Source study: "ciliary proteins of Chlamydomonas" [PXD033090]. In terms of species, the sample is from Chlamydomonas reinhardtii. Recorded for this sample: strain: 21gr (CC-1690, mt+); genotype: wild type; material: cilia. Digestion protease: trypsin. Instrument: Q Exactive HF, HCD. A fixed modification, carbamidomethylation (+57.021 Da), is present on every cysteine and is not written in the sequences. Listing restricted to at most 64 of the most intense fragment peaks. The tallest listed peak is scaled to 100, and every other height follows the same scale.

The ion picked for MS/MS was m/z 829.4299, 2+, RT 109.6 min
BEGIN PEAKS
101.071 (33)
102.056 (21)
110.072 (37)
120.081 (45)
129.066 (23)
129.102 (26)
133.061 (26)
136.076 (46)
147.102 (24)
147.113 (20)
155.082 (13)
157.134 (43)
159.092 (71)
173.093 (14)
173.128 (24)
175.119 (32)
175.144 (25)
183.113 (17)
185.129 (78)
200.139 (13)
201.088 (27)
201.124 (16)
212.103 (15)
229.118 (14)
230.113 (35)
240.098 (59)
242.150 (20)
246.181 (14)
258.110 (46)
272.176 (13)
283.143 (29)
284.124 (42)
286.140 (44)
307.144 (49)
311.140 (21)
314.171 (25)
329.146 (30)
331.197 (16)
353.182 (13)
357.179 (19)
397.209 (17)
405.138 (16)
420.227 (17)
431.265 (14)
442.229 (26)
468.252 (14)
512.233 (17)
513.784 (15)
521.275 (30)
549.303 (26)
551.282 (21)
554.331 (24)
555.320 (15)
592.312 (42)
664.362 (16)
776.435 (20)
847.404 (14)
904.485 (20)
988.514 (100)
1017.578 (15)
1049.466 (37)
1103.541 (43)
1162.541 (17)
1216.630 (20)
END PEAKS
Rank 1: LAEQLDPDAIATICK
ID confidence: 0.99
PTMs: only the fixed ones; Error: +3.6 ppm; Explained intensity: 40%; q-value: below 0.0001; Source protein: Intraflagellar transport protein 144 (IFT144, A9XPA7); Observed mass: 1656.845 Da; Residues the ladder does not order: L1-A2, P7-D8, A9-I10
Peak labels:
y9	988.514
b2	185.129
y2	307.144
y10	1103.541
a2	157.134
int. PDA	284.124
y5	592.312
imm(Q)	101.071
y4	521.275
int. AEQ	329.146
b4	442.229
y1-H2O	129.102
b3	314.171
imm(E)	102.056
y11	1216.630
y7	776.435
y1	147.113
int. QLD	357.179
y3	420.227
int. PDAI	397.209
b5	555.320